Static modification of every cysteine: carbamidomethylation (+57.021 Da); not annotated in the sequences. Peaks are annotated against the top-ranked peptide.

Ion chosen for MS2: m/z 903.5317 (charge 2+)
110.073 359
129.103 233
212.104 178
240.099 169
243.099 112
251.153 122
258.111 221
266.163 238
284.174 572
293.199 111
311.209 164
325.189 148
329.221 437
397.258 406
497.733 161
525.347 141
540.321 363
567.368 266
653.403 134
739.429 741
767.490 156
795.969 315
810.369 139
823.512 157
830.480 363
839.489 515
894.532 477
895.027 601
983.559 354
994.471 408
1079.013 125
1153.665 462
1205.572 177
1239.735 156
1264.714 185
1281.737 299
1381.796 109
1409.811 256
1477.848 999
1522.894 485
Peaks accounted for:
284.174  y2
397.258  y3
567.368  y5
767.490  y7
983.559  y9
1153.665  y11
1281.737  y12
1477.848  y14
739.429  y14²⁺
795.969  y15²⁺
839.489  y16²⁺
329.221  b3
525.347  b5
653.403  b6
823.512  b8
1409.811  b14
1522.894  b15
830.480  b16²⁺
129.103  y1-H2O
266.163  y2-H2O
311.209  b3-H2O
894.532  precursor-H2O²⁺
895.027  precursor-NH3²⁺
251.153  int LH
325.189  int PVQ
110.073  imm H
Plausible peptides:
* KSLPVQGLSETVGILHK (firm)
Modified residues: none; Elemental formula: C81H140N22O24; Share of listed intensity explained: 78%; Bond coverage: 11 of 16; From protein: GRAM domain-containing protein 2B (GRAMD2B, Q96HH9); Precursor neutral mass: 1805.049 Da

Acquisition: Sample source (organism): Homo sapiens. Fragment ions were generated by HCD.